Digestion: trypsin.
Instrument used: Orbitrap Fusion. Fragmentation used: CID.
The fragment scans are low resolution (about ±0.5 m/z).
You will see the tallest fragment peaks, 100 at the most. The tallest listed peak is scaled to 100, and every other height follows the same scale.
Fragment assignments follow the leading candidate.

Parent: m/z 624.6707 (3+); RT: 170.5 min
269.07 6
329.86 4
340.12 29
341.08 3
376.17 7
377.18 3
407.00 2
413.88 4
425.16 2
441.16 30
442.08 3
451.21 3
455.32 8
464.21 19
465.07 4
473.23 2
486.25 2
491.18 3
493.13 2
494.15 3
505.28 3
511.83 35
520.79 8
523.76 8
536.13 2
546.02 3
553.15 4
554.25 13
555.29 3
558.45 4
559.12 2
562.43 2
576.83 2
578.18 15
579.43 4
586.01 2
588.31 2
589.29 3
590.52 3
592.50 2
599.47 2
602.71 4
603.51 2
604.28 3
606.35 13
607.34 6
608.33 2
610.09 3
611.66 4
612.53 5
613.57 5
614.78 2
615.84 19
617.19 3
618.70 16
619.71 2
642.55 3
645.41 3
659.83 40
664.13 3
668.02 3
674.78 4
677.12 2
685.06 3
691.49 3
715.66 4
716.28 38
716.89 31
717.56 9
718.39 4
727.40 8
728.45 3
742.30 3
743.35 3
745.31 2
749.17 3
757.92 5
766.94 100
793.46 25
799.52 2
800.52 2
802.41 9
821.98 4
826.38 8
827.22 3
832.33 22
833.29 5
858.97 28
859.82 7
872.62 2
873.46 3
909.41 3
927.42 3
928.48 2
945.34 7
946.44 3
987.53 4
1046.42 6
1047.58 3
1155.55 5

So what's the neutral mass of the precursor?
1870.990 Da, i.e. (m/z − 1.00728) × 3.

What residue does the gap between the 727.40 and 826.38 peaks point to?
Difference 98.98, in line with valine (V) (residue mass 99.07).

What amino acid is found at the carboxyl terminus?
Histidine (H).

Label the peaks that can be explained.
mz,ion
269.07,y2+ +LH
340.12,y3+ +A
441.16,y4+ +T
554.25,y5+ +L
832.33,y7+ +DY
945.34,y8+ +L
473.23,y8++
1046.42,y9+ +T
523.76,y9++
727.40,b5+
826.38,b6+ +V
927.42,b7+ +T
520.79,b8++ +L
1155.55,b9+ +D
578.18,b9++
659.83,b10++ +Y
716.28,b11++ +L
766.94,b12++ +T
802.41,b13++ +A
858.97,b14++ +L
455.32,b7-H2O++
511.83,b8-H2O++
793.46,b13-H2O++
464.21,b7++ or y8-H2O++
618.70,parent-H2O+++
442.08,y4+ 13C
555.29,y5+ 13C
728.45,b5+ 13C
827.22,b6+ 13C
833.29,y7+ 13C
928.48,b7+ 13C
946.44,y8+ 13C
1047.58,y9+ 13C

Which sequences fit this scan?
(+229.16)-APVDDVTLDYLTALH
Chance of being right: 99%

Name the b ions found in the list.
b5, b6, b7, b8, b9, b10, b11, b12, b13 and b14.

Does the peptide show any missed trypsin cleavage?
None.